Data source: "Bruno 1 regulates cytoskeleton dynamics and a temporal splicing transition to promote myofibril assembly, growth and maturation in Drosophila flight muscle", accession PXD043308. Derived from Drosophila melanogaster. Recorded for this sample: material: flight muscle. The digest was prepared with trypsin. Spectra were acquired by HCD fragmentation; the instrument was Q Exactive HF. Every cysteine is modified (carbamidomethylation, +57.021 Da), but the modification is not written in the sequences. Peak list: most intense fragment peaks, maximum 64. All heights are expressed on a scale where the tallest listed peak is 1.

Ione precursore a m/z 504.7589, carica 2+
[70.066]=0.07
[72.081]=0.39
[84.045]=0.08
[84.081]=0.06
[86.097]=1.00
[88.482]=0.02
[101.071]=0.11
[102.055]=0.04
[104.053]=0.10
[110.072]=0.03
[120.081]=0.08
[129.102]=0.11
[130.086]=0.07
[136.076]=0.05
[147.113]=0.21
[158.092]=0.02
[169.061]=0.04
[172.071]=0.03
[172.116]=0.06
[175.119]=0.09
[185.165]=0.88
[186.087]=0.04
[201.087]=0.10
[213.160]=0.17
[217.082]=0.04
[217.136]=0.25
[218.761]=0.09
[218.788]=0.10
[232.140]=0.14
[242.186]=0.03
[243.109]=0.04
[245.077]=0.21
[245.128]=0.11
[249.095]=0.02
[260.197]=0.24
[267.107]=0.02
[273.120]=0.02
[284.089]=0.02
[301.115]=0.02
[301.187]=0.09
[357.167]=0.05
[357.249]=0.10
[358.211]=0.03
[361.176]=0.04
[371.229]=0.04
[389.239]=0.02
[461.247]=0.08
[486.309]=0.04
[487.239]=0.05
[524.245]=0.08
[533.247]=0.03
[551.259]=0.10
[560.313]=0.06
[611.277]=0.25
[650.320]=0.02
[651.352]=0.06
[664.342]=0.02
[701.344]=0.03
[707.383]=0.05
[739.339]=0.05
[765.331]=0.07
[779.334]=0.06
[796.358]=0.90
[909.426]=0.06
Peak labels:
y1 +R: 175.119
y2 +G: 232.140
y4 +YE: 524.245
y5 +S: 611.277
y6 +Q: 739.339
y7 +G: 796.358
b2 +VI: 213.160
y1-NH3: 158.092
y7-NH3: 779.334
a2: 185.165
a3: 242.186
int GQ: 186.087
int GQS: 273.120
Imm-V: 72.081
Imm-E-H2O: 84.045
Imm-L/I: 86.097
Imm-Q: 101.071
Imm-E: 102.055
Imm-Y: 136.076
Peptide call: VIGQSYEGR (prob. 0.99)
Modified residues: none
Elemental formula: C43H69N13O15
Mass error: -0.4 ppm
Matched intensity: 58%
Bonds covered: 6 of 8
From protein: RH58587p (anon-WO0140519.63, Q7JYV3)
Location: 142-150